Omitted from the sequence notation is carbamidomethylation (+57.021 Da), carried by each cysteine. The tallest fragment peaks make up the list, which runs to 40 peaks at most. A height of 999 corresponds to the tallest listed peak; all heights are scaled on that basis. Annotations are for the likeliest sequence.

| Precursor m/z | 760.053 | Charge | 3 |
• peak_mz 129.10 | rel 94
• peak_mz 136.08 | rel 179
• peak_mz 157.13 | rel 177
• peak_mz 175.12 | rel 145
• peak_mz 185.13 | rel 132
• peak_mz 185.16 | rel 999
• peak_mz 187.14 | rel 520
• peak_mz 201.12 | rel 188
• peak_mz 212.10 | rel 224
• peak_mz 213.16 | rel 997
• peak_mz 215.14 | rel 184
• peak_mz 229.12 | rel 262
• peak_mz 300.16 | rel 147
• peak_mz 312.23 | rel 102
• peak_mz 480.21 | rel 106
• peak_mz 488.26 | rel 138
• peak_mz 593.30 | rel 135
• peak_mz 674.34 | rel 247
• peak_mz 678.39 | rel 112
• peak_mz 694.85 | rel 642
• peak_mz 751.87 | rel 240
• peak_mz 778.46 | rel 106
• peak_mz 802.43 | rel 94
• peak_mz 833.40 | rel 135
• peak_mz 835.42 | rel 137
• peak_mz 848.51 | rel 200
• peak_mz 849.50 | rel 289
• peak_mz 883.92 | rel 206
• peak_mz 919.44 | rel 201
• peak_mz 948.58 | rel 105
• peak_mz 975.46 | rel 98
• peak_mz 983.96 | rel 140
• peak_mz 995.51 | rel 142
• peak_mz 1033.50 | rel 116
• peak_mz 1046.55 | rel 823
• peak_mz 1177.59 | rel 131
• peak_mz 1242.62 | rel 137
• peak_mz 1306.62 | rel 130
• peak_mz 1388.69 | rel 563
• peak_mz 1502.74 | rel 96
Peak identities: 175.12 is y1, 488.26 is y4, 674.34 is y5, 802.43 is y6, 1046.55 is y8, 1177.59 is y9, 1388.69 is y11, 694.85 is y11(2+), 1502.74 is y12, 751.87 is y12(2+), 833.40 is y13(2+), 883.92 is y14(2+), 919.44 is y15(2+), 983.96 is y16(2+), 1033.50 is y17(2+), 213.16 is b2, 312.23 is b3, 975.46 is y16-NH3(2+), 185.16 is a2, 201.12 is int VE-CO, 212.10 is int NP, 229.12 is int VE, 300.16 is int VEA, 136.08 is Imm-Y
Proposed sequence: VLVEATYNPNMPFKWNAQR (prob. 0.99)
Calculated mass: 2277.1365 Da; Matched intensity: 72%; Cleavages seen: 13 of 18; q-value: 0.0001; Species: Homo sapiens; Residues whose order the peaks leave open: V1-L2, P9-N10, P12-F13, N16-Q18
Apparently also in the isolation window: TLNDELEIIEGM(+15.99)K (2+), giving 215.14 is b2, 480.21 is y4, 593.30 is y5, 835.42 is y7, 1306.62 is y11

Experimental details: Recorded for this sample: material: SDS-PAGE gel band of immunoprecipitate; treatment: immunoprecipitation with monoclonal antibody; extract: antibody pull-down, in-gel digest. Protein digestion was performed with trypsin. The fragmentation method was HCD.